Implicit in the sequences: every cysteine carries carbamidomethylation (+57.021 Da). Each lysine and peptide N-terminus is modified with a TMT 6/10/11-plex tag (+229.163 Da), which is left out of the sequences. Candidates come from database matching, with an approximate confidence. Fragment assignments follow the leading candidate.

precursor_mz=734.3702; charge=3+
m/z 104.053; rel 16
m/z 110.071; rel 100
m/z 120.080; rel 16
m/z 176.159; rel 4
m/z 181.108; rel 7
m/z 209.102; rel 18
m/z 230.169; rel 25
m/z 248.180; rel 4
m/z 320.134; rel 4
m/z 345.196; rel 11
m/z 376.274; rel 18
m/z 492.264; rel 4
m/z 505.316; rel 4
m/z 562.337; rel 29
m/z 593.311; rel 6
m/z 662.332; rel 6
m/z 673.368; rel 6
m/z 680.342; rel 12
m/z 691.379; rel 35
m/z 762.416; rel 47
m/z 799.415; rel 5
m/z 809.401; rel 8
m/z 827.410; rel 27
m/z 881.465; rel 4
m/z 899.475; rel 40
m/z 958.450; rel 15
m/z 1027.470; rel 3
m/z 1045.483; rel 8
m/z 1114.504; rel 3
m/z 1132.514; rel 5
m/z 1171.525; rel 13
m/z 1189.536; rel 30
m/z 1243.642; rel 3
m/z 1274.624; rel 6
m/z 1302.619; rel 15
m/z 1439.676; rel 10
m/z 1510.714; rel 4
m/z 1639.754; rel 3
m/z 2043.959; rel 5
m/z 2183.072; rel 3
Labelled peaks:
110.071,H immonium
762.416,y5
899.475,y6
691.379,y4
1189.536,b9
562.337,y3
827.410,b5
230.169,whole tag
209.102,HA internal
376.274,y1
120.080,F immonium
104.053,M immonium
958.450,b6
1302.619,b10
1171.525,b9-18
680.342,b4
345.196,b1
1439.676,b11
809.401,b5-18
1045.483,b7
181.108,HA-28 internal
1274.624,a10
593.311,b3
662.332,b4-18
673.368,y4-18
799.415,a5
1132.514,b8
505.316,y2
881.465,y6-18
492.264,b2
1510.714,b12
1114.504,b8-18
1027.470,b7-18
1243.642,y10
1639.754,b13
ID: DFTSFMSSGIHAEGEK (high, 99%)
Mods: only the fixed ones; Chemical formula: C91[13C]8H151N21[15N]2O31S; Calculated mass: 2200.0876 Da; Bond coverage: 15 of 15; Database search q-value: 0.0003; Protein match: Profilin (NEMVEDRAFT_v1g246711, A7SQ65); Observed mass: 2200.089 Da; Residues whose order the peaks leave open: none

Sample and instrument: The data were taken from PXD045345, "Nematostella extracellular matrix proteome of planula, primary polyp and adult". The sample was obtained from Nematostella vectensis. Sample details: material: decellularized mesoglea (extracellular matrix). Enzymatic digestion was performed using trypsin. Instrument used: Q Exactive.